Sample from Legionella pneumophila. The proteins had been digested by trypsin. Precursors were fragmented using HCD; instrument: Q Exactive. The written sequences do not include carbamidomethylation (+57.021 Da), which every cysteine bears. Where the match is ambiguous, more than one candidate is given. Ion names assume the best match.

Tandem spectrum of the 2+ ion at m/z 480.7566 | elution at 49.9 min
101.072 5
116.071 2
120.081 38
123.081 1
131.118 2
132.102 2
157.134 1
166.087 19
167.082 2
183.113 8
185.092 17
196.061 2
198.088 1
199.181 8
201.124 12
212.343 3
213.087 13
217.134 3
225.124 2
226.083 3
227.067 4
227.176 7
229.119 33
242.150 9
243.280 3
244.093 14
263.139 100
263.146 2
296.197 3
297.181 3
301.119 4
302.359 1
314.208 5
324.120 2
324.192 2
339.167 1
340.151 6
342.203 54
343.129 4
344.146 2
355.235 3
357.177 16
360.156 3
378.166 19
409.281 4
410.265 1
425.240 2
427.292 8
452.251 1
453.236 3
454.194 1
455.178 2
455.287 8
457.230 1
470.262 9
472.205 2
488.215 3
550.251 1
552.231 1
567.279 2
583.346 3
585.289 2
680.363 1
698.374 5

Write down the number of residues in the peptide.
8 residues in total.

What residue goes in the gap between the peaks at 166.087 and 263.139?
Spacing 97.052 -> proline (P), residue mass 97.053.

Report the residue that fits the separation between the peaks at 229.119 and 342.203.
The interval measures 113.084 and matches leucine or isoleucine (L/I), residue mass 113.084.

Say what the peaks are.
166.087	y(1)
263.139	y(2)
378.166	y(3)
229.119	b(2)
342.203	b(3)
455.287	b(4)
583.346	b(5)
698.374	b(6)
360.156	y(3)-H2O
488.215	y(4)-H2O
324.192	b(3)-H2O
680.363	b(6)-H2O
201.124	a(2)
314.208	a(3)
427.292	a(4)
185.092	int DP-CO
199.181	int LL-CO
213.087	int DP
227.176	int LL
242.150	int LQ
244.093	int QD
355.235	int LLQ
357.177	int LQD
470.262	int DLLQ
101.072	imm Q
120.081	imm F

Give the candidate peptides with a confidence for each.
1) LDLLQDPF: secure